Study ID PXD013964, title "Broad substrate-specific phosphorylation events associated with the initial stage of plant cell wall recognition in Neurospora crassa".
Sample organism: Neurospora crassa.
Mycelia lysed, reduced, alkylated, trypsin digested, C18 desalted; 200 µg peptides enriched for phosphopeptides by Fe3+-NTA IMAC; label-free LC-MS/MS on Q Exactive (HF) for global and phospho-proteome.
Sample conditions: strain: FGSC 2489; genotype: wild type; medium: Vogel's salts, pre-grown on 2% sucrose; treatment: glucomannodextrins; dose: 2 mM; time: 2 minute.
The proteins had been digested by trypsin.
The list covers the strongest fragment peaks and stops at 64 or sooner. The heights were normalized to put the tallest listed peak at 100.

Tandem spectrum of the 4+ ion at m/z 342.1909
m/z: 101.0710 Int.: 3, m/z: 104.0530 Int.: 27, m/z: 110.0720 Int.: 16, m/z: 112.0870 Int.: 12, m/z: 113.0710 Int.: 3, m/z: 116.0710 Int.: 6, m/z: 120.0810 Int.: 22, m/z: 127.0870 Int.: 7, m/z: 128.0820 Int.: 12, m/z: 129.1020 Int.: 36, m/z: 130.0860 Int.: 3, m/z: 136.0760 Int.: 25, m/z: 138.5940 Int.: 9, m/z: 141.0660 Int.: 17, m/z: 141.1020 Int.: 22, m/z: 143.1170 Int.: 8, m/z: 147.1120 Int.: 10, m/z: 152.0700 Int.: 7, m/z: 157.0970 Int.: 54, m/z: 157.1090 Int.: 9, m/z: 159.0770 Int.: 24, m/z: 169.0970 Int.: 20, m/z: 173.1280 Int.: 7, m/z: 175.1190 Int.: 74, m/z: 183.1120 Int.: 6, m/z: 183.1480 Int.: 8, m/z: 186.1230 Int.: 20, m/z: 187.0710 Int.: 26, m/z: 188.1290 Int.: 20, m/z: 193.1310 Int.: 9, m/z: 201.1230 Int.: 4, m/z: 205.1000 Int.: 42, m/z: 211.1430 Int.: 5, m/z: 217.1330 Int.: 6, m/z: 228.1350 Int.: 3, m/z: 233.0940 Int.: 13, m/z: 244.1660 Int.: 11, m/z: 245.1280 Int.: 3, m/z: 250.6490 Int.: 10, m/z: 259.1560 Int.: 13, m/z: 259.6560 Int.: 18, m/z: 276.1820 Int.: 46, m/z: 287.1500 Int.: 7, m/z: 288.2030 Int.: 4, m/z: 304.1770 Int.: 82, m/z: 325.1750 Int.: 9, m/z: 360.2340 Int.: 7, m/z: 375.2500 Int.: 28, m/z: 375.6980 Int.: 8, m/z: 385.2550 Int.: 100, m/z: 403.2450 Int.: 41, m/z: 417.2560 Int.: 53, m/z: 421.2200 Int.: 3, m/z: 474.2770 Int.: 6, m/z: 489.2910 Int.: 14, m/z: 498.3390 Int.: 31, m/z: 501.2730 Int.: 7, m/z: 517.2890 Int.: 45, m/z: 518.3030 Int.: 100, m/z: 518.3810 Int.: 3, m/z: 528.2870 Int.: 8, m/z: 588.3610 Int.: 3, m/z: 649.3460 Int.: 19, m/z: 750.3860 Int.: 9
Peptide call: RFVNVTMTGGKR
Posterior probability: 0.99
Mods: none
Theoretical neutral mass: 1364.7347 Da
Bond coverage: 9 of 11
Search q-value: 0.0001
Protein: 40S ribosomal protein S30 (NCU09089, V5INR8)
Taxon: Neurospora crassa
Observed mass: 1364.734 Da
Assigned peaks: immonium M (104.05), immonium R-NH3 (112.09), immonium F (120.08), int TG-H2O (141.07), y_1-H2O (157.11), int TG (159.08), int VT-CO (173.13), y_1 (175.12), int VT-H2O (183.11), int GK (186.12), int VT (201.12), int TM-CO (205.10), int TM (233.09), y_5-H2O²⁺ (250.65), y_5²⁺ (259.66), a_2 (276.18), b_2-NH3 (287.15), b_2 (304.18), y_6²⁺ (325.18), y_3 (360.23), a_3 (375.25), y_7²⁺ (375.70), b_3 (403.25), y_4 (417.26), a_4 (489.29), y_5-NH3 (501.27), b_4 (517.29), y_5 (518.30), y_6 (649.35), y_7 (750.39)